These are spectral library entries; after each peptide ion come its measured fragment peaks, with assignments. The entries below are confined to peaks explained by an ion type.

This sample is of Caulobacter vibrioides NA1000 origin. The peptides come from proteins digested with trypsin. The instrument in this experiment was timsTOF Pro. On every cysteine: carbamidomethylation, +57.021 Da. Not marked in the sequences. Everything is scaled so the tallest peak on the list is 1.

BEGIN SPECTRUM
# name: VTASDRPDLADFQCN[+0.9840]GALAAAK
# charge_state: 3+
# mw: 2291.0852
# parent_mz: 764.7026
m/z,intensity,Annotation
876.424,1.00,y9
1141.545,0.79,b11
716.393,0.56,y8
2091.977,0.51,y20
2292.101,0.49,prec
1026.520,0.38,b10
502.745,0.32,y10++
1416.672,0.27,b13
1004.485,0.24,y10
2193.019,0.20,y21
360.224,0.17,y4
576.281,0.17,y11++
955.485,0.15,b9
630.318,0.15,b6
2073.956,0.14,y20-H2O
601.368,0.13,y7
1576.709,0.13,b14
700.332,0.09,b13-NH3++
2176.000,0.09,y21-NH3
1271.609,0.09,b12-H2O 13C
625.285,0.09,y12-NH3++
289.188,0.09,y3
473.305,0.08,y5
2003.905,0.08,b19
1270.608,0.06,b12-H2O
669.318,0.06,y13++
276.133,0.06,FQ internal
788.865,0.06,b14++
842.400,0.05,b8
544.352,0.04,y6
567.766,0.03,y11-NH3++
END SPECTRUM
Match confidence: 99%

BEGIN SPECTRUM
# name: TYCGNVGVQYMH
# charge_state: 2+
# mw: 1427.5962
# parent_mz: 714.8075
m/z,intensity,Annotation
734.330,1.00,y6
1004.459,0.97,y9
1165.493,0.60,y10 13C
1164.492,0.44,y10
237.123,0.39,a2
287.116,0.34,y2
596.216,0.31,b5
578.239,0.27,y4
833.398,0.25,y7
450.178,0.23,y3
582.749,0.22,y10++
677.310,0.21,y5
332.101,0.21,CGN internal
947.436,0.20,y8
579.182,0.18,b5-NH3
695.278,0.15,b6
265.116,0.12,b2
574.241,0.11,y10-NH3++
271.141,0.09,GNV internal
431.172,0.08,CGNV internal
677.260,0.08,b6-H2O
667.289,0.08,a6
833.369,0.07,b8-H2O
425.153,0.06,b3
735.275,0.06,b7-NH3
END SPECTRUM
Match confidence: 99%

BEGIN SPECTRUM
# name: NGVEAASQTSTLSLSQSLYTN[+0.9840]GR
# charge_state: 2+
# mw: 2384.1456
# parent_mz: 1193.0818
m/z,intensity,Annotation
2385.150,1.00,prec
448.213,0.12,y4
611.281,0.08,y5
347.172,0.06,y3
1226.605,0.04,y11
811.401,0.03,y7
757.349,0.03,b8
1026.486,0.03,y9
1628.805,0.02,y15
232.139,0.02,y2
525.224,0.02,b6-NH3
939.442,0.02,y8
1159.564,0.02,b12
993.500,0.01,y19++
400.185,0.01,b4
858.403,0.01,b9
1342.623,0.01,b14-NH3
END SPECTRUM
Match confidence: 98%

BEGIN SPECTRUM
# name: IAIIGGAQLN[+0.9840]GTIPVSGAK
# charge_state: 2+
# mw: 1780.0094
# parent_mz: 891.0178
m/z,intensity,Annotation
1781.019,1.00,prec
558.324,0.80,y6
944.501,0.44,y10
1483.811,0.42,y16
724.439,0.28,b8
1370.727,0.23,y15
837.510,0.20,b9
596.379,0.19,b7
742.411,0.17,y16++
298.211,0.17,b3
1185.653,0.15,y12
829.477,0.10,y9
685.872,0.10,y15++
1058.591,0.08,y11 13C
1057.581,0.08,y11
671.412,0.08,y7
370.210,0.07,GAQL internal
362.204,0.07,y4
1223.693,0.06,b13
540.320,0.05,y6-H2O
568.384,0.05,a7
1256.673,0.05,y13
468.322,0.04,b5
355.235,0.04,AIIG internal
242.151,0.04,QL internal
927.490,0.03,y10-NH3
1092.607,0.03,b12-H2O
1313.714,0.03,y14
1009.570,0.03,b11
707.405,0.03,b8-NH3
772.456,0.03,y8
END SPECTRUM
Match confidence: 99%